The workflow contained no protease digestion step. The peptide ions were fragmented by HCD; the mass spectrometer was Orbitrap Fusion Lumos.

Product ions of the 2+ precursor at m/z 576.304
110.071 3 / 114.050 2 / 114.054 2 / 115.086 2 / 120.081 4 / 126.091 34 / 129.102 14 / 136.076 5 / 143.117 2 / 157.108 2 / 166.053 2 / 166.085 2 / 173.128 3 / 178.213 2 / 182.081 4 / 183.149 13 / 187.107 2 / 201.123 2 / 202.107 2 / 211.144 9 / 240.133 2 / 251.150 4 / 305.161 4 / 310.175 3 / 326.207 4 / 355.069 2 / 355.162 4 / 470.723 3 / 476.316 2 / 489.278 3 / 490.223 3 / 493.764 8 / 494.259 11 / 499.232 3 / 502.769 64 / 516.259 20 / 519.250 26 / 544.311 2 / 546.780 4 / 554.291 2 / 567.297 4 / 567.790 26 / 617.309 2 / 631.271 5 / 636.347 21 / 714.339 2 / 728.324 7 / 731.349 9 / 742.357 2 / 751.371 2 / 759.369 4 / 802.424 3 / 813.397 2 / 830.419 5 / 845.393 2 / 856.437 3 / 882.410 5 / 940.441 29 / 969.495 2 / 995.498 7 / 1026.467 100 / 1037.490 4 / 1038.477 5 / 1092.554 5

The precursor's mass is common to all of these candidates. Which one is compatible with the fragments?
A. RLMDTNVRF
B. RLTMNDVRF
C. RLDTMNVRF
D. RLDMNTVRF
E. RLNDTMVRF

(A)
The counts of b and y ions that match are 10 for A, 6 for B, 7 for C, 8 for D and 6 for E.

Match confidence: very strong, 99%
Identified fragments:
ion	m/z
immonium F	120.081
y1	166.085
y2-17	305.161
b8(2+)	493.764
b4-17	499.232
b4	516.259
precursor-18(2+)	567.297
precursor-17(2+)	567.790
b5	617.309
y5	636.347
b6	731.349
y6	751.371
a7	802.424
b7-17	813.397
b7	830.419
y7	882.410
b8-17	969.495
y8	995.498